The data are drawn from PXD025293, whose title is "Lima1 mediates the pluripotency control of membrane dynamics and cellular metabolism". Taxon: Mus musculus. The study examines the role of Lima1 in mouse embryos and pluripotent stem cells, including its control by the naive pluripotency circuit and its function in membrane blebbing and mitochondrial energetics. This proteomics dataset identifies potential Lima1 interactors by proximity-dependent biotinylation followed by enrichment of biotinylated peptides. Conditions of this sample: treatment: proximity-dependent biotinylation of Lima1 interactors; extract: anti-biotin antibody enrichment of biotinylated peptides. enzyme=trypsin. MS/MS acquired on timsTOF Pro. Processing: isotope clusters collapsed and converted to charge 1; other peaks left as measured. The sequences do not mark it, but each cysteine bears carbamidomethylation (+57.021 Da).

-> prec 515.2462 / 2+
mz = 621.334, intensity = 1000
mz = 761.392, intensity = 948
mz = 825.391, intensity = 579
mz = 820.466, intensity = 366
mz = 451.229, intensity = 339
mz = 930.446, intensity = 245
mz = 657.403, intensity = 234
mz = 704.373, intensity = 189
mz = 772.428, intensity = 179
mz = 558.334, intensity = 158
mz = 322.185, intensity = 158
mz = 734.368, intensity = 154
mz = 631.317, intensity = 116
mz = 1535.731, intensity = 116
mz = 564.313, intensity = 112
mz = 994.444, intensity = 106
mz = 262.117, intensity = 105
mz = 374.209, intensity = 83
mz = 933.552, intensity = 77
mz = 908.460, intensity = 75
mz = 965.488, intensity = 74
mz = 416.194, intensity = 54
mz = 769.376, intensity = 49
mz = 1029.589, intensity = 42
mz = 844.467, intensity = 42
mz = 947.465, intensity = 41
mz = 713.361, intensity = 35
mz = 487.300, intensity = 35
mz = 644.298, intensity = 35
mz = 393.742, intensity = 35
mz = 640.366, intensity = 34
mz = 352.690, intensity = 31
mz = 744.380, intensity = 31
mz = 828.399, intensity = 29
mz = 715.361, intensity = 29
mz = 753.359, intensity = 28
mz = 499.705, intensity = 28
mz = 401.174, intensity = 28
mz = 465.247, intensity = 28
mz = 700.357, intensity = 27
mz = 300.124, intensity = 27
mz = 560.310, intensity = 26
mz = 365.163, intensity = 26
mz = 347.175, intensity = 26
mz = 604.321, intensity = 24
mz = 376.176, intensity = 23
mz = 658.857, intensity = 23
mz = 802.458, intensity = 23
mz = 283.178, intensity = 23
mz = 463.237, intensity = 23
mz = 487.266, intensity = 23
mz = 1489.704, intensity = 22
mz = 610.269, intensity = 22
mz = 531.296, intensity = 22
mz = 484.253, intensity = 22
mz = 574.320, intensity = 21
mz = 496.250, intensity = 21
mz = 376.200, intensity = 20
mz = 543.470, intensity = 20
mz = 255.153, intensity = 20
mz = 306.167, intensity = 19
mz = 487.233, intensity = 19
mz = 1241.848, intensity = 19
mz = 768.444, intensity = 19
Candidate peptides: {"GFGM(ox)GIEFR": "99%"}
Modifications: oxidation on M4 | Molecular formula: C46H68N12O13S | Theoretical neutral mass: 1028.4750 Da | Precursor error: +2.8 ppm | Neutral mass: 1028.478 Da | Specificity: one end was not made by the enzyme
Identified fragments: 262.117 b3; 322.185 y2; 376.176 y6-NH3(2+); 451.229 y3; 564.313 y4; 621.334 y5; 644.298 b7-CH4SO; 704.373 y6-CH4SO; 761.392 y7-CH4SO; 825.391 y7; 908.460 y8-CH4SO